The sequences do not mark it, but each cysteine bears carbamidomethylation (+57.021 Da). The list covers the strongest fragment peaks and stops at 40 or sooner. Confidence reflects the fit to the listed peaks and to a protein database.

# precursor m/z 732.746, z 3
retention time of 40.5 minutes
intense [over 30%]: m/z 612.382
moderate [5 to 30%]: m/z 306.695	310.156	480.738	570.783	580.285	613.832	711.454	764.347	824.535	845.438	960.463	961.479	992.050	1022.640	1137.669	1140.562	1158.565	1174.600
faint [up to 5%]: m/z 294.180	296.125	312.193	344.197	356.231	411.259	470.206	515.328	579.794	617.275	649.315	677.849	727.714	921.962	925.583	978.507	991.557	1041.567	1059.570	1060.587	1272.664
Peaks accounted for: {"294.180": "b(3)-H2O", "306.695": "y(6)++", "312.193": "b(3)", "344.197": "int PVF", "356.231": "y(7)++", "411.259": "b(4)", "470.206": "int K[Biotin]D", "515.328": "y(5)", "612.382": "y(6)", "617.275": "int FK[Biotin]D", "649.315": "int FFK[Biotin]", "677.849": "b(10)-H2O++", "711.454": "y(7)", "764.347": "int FFK[Biotin]D", "824.535": "y(8)", "845.438": "int PVFFK[Biotin]", "925.583": "y(9)", "960.463": "int PVFFK[Biotin]D", "991.557": "y(16)++", "992.050": "y(16)++ iso1", "1022.640": "y(10)", "1041.567": "b(7)-H2O", "1059.570": "b(7)", "1137.669": "y(11)", "1174.600": "b(8)"}
Shortlist:
#1 TLPVFFK[Biotin]DPTLVPAVVAR (highly likely, 90%)
Chemical formula: C105H166N24O25S
Calculated monoisotopic mass: 2195.2177 Da
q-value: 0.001
Observed mass: 2195.216 Da
Residues the ladder does not order: T1-L2, F5-K7, A14-R18

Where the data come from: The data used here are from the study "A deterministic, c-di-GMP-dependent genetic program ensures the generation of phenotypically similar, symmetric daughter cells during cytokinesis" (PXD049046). organism=Myxococcus xanthus. Experimental condition: material: cells; treatment: biotin 100 µM and cephalexin 35 µg/ml; time: 4 h; medium: 1% CTT liquid medium; extract: streptavidin enrichment of biotinylated proteins, on-bead tryptic digest. Protease: trypsin. Fragmentation was carried out by HCD, with Orbitrap Exploris 480 as the instrument.